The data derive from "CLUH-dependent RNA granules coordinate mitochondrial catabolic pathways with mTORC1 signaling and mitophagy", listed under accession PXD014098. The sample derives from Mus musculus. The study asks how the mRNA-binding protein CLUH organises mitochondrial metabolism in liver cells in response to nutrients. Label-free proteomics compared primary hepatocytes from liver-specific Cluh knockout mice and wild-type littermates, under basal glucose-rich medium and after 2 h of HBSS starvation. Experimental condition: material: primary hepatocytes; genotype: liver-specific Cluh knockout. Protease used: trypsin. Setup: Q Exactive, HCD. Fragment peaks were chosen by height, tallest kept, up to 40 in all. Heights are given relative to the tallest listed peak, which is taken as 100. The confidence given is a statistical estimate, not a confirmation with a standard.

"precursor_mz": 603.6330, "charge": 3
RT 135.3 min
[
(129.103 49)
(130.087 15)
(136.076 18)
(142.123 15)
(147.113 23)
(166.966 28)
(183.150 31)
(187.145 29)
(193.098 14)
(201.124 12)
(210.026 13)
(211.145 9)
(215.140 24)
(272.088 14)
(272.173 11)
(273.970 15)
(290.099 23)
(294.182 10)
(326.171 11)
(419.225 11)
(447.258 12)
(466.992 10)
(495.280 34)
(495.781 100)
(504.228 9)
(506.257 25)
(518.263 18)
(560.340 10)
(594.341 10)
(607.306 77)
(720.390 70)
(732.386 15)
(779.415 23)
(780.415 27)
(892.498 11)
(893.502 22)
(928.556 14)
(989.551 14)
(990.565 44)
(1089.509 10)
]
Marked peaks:
- y1, 147.113
- y4, 419.225
- y5, 506.257
- y6, 607.306
- y7, 720.390
- b3, 290.099
- b5, 504.228
- b11, 1089.509
- y1-H2O, 129.103
- y1-NH3, 130.087
- y2-NH3, 201.124
- b3-H2O, 272.088
Rank 1: SSDLTSDLGNVLTSSNAK (0.90)
Modified residues: none
Molecular formula: C73H125N21O32
Precursor error: -1.5 ppm
Bonds covered: 7 of 17
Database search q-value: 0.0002
Source protein: Acyl-CoA-binding domain-containing protein 5 (Acbd5, Q5XG73)
Protein positions: 159-176
Taxon: Mus musculus
Order taken from the database: S1-D3, L4-T5, S6-V11, S15-A17